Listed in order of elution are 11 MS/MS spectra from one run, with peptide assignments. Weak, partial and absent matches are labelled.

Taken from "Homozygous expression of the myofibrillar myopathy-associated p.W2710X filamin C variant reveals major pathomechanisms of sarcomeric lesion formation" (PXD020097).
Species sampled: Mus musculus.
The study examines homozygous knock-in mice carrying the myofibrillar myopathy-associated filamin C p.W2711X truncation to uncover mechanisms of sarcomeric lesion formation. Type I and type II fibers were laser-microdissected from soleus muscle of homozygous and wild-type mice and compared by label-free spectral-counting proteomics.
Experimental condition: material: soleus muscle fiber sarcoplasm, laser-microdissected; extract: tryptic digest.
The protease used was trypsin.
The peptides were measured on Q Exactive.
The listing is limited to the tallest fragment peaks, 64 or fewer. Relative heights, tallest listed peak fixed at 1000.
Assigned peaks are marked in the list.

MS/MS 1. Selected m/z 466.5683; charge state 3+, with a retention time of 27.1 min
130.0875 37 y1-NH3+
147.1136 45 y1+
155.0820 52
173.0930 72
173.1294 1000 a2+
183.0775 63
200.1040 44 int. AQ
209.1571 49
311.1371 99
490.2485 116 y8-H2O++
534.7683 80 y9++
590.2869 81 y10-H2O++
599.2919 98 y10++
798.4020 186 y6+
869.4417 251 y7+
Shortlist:
  SLEAQADK(+57.02)YSTK, probability 0.25
  SLEAQAD(+57.02)KYSTK, probability 0.15
Positional isomers that this scan does not fully resolve.

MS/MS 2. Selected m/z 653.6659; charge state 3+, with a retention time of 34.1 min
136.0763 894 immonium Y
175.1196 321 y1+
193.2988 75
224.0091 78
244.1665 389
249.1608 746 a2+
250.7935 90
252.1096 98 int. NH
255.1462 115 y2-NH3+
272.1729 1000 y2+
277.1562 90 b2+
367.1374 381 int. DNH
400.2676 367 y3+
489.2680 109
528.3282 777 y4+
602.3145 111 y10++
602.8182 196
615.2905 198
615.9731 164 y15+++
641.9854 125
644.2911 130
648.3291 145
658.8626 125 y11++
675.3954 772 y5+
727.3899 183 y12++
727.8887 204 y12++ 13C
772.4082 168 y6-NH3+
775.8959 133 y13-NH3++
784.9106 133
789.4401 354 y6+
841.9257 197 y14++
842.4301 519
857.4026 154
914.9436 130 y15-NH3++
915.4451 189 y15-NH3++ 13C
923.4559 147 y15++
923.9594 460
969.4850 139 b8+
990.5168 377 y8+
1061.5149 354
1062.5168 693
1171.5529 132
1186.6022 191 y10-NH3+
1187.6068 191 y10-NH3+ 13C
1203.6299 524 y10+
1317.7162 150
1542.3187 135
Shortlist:
  LYDNHLGK(+27.99)SNNFQKPR, probability 0.90
Error: +0.0 ppm; Order not shown by the fragments: D3-N4, G7-K8, S9-N10

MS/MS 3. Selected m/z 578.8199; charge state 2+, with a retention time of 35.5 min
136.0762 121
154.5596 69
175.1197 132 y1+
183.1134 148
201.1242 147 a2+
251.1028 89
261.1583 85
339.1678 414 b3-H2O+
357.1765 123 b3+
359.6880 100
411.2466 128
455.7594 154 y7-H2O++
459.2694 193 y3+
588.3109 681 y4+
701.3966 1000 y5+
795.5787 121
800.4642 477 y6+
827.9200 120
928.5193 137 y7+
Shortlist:
  EVQVIEK(+27.99)QR, probability 0.90
Error: +0.4 ppm; Source protein: Titin (Ttn, A2ASS6); Residues: 3161-3169; Organism: Mus musculus; Order not shown by the fragments: E1-V2, K7-Q8

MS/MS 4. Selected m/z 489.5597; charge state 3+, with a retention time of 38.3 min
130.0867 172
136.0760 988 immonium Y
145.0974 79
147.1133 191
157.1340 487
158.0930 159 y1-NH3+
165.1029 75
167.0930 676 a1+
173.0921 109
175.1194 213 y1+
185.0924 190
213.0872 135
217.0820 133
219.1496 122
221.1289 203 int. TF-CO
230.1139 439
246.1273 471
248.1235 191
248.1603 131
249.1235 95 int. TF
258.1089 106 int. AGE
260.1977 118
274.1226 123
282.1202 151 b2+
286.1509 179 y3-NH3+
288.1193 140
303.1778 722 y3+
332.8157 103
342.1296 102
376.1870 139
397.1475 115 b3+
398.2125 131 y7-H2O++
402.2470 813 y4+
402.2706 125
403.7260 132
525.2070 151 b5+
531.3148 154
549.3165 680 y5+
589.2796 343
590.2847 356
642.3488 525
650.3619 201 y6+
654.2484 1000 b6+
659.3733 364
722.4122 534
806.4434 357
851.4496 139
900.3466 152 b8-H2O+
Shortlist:
  H(+57.02)SDAGEYTFVAGR, probability 0.50
  (+57.02)-HSDAGEYTFVAGR, probability 0.20
Positional isomers that this scan does not fully resolve.

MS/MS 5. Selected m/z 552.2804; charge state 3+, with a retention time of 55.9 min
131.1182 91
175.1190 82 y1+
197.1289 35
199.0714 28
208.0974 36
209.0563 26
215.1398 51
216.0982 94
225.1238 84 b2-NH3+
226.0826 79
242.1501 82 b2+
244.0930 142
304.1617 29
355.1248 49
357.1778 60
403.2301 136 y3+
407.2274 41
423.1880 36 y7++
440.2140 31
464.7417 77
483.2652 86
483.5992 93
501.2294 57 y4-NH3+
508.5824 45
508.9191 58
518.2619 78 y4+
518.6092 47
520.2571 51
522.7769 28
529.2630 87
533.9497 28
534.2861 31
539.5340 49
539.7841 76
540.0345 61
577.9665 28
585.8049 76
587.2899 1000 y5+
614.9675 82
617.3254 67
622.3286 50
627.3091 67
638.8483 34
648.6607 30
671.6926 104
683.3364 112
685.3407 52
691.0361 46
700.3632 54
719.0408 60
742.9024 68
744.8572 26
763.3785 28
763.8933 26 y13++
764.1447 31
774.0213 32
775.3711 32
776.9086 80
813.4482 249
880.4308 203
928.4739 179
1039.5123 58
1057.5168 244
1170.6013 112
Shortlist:
  QLIDNILEES(-18.01)DIDR, probability 0.75
  QLIDNILEESD(-18.01)IDR, probability 0.10
Positional isomers that this scan does not fully resolve.
Source protein: Calcium and integrin-binding protein 1 (Cib1, Q9Z0F4); Residues: 151-164; Organism: Mus musculus

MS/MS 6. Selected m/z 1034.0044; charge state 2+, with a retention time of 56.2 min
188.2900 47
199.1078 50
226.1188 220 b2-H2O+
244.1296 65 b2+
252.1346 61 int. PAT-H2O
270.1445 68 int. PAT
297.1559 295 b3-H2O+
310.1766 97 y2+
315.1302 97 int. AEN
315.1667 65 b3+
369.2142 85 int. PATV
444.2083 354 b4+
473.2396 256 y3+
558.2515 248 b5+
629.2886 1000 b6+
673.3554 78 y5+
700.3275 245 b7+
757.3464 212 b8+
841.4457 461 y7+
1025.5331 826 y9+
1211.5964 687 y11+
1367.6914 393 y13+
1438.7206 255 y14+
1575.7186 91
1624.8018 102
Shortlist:
  (+57.02)-VSAENAAGVGEPSPATVYYK, probability 0.75

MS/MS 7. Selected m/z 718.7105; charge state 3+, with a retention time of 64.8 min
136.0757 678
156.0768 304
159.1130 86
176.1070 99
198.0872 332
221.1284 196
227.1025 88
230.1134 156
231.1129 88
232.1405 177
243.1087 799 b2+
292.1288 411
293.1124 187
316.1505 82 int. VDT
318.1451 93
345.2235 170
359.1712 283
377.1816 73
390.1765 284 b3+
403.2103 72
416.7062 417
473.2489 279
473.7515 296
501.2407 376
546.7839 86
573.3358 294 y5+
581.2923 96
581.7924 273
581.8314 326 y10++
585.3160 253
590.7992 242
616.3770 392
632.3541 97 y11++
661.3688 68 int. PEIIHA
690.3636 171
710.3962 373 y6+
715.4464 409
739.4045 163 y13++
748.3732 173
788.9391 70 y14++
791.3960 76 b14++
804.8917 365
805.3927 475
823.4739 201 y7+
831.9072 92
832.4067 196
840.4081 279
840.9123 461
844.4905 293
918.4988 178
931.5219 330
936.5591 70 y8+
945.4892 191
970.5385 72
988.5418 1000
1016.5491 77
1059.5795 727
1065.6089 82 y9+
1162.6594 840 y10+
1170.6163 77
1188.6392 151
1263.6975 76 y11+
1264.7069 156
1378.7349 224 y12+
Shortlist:
  (+57.02)-ANFTSVVDTPEIIHAQQVK, probability 0.70

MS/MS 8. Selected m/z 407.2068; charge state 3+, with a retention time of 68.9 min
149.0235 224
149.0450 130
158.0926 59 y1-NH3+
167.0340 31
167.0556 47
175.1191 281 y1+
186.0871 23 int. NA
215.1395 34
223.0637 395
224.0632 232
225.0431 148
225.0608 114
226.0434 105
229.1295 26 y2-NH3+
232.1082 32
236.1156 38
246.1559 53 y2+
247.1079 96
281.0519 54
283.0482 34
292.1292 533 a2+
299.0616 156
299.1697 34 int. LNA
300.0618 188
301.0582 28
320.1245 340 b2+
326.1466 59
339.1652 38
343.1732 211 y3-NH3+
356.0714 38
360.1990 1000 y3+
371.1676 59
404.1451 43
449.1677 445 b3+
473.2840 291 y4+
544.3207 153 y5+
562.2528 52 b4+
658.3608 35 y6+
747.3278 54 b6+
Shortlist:
  (+57.02)-DFELNALNAR, probability 0.70

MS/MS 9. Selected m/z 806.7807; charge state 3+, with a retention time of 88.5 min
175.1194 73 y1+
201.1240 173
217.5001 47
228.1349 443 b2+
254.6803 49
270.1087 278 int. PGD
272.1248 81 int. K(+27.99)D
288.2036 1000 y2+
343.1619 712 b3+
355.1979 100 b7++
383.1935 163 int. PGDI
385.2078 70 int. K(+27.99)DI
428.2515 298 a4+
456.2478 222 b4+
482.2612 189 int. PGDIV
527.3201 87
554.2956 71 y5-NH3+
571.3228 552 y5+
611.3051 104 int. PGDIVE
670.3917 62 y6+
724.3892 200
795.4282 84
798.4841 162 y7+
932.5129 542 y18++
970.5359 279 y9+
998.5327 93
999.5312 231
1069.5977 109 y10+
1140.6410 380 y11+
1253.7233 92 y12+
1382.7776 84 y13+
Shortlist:
  AK(+27.99)DIVPGDIVEIAVGDKVPADIR, probability 0.80
  (+27.99)-AKDIVPGDIVEIAVGDKVPADIR, probability 0.10
Positional isomers that this scan does not fully resolve.
Source protein: Sarcoplasmic/endoplasmic reticulum calcium ATPase 2 (Atp2a2, O55143); Residues: 142-164; Organism: Mus musculus

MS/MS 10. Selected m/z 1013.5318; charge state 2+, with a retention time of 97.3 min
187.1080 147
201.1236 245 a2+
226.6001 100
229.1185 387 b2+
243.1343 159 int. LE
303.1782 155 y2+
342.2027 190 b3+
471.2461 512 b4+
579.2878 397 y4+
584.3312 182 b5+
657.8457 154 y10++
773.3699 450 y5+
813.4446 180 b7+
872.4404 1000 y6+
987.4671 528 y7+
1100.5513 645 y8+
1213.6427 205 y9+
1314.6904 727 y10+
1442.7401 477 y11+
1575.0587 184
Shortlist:
  DLLELQTLIDVH(+57.02)FEQR, probability 0.75

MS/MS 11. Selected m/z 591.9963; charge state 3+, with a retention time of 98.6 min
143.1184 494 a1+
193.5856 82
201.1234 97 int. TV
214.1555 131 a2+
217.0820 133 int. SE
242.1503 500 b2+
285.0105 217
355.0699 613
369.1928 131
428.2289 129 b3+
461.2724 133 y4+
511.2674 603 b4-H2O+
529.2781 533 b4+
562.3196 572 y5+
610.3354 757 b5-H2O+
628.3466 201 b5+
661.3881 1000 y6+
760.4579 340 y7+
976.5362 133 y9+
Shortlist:
  (+57.02)-LAWTVVASEVVTNSLK, probability 0.75